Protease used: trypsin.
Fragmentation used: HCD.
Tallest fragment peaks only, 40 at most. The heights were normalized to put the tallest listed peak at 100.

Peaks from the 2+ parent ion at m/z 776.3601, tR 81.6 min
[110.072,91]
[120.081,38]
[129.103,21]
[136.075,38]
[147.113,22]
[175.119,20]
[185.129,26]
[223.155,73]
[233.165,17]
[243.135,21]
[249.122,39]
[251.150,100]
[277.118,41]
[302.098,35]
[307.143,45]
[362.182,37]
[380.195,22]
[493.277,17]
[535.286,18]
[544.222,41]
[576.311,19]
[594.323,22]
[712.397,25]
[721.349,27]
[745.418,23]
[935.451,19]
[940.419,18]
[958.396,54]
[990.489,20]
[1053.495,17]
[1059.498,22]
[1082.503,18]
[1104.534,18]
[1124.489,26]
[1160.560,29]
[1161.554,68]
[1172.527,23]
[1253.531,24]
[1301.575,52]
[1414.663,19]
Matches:
  HLELTPDEFYC[+57.0215]K, near certain
PTMs: carbamidomethylation on C11 | Calculated mass: 1550.7075 Da | Precursor mass error: -1.2 ppm | Explained intensity: 64% | Bonds covered: 9 of 11 | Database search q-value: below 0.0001 | Precursor neutral mass: 1550.706 Da
Peak annotations:
[110.072,91] (H immonium)
[120.081,38] (F immonium)
[129.103,21] (y1-H2O)
[136.075,38] (Y immonium)
[147.113,22] (y1)
[175.119,20] (n/a)
[185.129,26] (n/a)
[223.155,73] (a2)
[233.165,17] (n/a)
[243.135,21] (LE internal)
[249.122,39] (EF-CO internal)
[251.150,100] (b2)
[277.118,41] (EF internal)
[302.098,35] (n/a)
[307.143,45] (y2)
[362.182,37] (b3-H2O)
[380.195,22] (b3)
[493.277,17] (b4)
[535.286,18] (n/a)
[544.222,41] (n/a)
[576.311,19] (b5-H2O)
[594.323,22] (b5)
[712.397,25] (n/a)
[721.349,27] (n/a)
[745.418,23] (n/a)
[935.451,19] (b8)
[940.419,18] (n/a)
[958.396,54] (y7)
[990.489,20] (n/a)
[1053.495,17] (n/a)
[1059.498,22] (n/a)
[1082.503,18] (b9)
[1104.534,18] (n/a)
[1124.489,26] (n/a)
[1160.560,29] (n/a)
[1161.554,68] (n/a)
[1172.527,23] (y9)
[1253.531,24] (n/a)
[1301.575,52] (y10)
[1414.663,19] (y11)